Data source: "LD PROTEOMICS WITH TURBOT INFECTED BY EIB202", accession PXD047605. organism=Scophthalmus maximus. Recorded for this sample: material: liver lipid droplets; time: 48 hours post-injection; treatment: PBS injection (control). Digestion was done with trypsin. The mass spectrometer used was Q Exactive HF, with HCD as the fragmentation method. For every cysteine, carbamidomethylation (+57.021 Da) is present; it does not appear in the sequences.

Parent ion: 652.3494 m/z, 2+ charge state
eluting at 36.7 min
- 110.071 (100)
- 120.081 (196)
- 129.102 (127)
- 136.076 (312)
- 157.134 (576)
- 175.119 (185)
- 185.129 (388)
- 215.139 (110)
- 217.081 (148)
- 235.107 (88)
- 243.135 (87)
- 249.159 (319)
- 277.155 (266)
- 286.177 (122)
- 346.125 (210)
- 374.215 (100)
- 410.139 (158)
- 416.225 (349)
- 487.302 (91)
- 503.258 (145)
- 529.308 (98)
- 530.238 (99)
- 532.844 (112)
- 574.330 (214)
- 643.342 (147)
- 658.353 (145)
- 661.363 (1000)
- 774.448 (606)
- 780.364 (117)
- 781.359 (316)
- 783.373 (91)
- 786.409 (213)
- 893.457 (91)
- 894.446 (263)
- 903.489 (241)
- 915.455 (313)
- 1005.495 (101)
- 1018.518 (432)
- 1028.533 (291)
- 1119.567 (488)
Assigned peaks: y1 +R = 175.12 | y3 +QA = 374.22 | y4 +L = 487.30 | y5 +S = 574.33 | y6 +S = 661.36 | y7 +I = 774.45 | y8 +E = 903.49 | y9 +N[+0.9840] = 1018.52 | y10 +T = 1119.57 | b2 +AL = 185.13 | b3 +T = 286.18 | a2 = 157.13 | internal-LT = 215.14 | internal-TN[+0.9840] = 217.08 | internal-EI = 243.14 | internal-TN[+0.9840]E = 346.13
Suggested sequence: ALTN[+0.9840]EISSLQAR
Probability correct: 99%
Close rivals: n/a
Molecular formula: C54H94N16O21; Error: +4.8 ppm; Share of listed intensity explained: 53%; Observed mass: 1302.684 Da